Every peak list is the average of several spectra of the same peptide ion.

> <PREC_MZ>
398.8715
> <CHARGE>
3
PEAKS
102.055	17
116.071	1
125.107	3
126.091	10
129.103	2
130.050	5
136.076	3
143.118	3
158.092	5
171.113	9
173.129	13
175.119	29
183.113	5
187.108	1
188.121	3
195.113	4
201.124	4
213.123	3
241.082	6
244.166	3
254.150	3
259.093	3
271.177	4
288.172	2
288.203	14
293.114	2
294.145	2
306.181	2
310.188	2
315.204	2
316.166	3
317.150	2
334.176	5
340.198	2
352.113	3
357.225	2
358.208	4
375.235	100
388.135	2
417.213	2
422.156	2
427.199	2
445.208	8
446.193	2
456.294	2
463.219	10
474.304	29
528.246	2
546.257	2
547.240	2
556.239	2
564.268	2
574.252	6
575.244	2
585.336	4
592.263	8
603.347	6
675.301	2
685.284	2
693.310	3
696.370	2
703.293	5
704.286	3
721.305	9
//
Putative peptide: [+42.0106]-KYEEEVSLR, secure, 99%
Molecular formula: C52H83N13O19
Calculated monoisotopic mass: 1193.5928 Da
Fragment assignments: imm. E at 102.055 | imm. Y at 136.076 | a1 at 143.118 | y1-NH3 at 158.092 | b1 at 171.113 | int SL-CO at 173.129 | y1 at 175.119 | int SL-H2O at 183.113 | int VS at 187.108 | y3 2+ at 188.121 | int SL at 201.124 | int EE-H2O at 241.082 | int EE at 259.093 | y2-NH3 at 271.177 | y2 at 288.203 | int YE at 293.114 | a2 at 306.181 | b2-H2O at 316.166 | b2-NH3 at 317.150 | b2 at 334.176 | y3-H2O at 357.225 | y3-NH3 at 358.208 | y3 at 375.235 | int EEE at 388.135 | int YEE at 422.156 | b3-H2O at 445.208 | b3-NH3 at 446.193 | y4-H2O at 456.294 | b3 at 463.219 | y4 at 474.304 | a4 at 564.268 | b4-H2O at 574.252 | y5-H2O at 585.336 | b4 at 592.263 | y5 at 603.347 | a5 at 693.310 | b5-H2O at 703.293 | b5-H2O 13C at 704.286 | b5 at 721.305

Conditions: Sample organism: Homo sapiens. The data were collected using HCD fragmentation.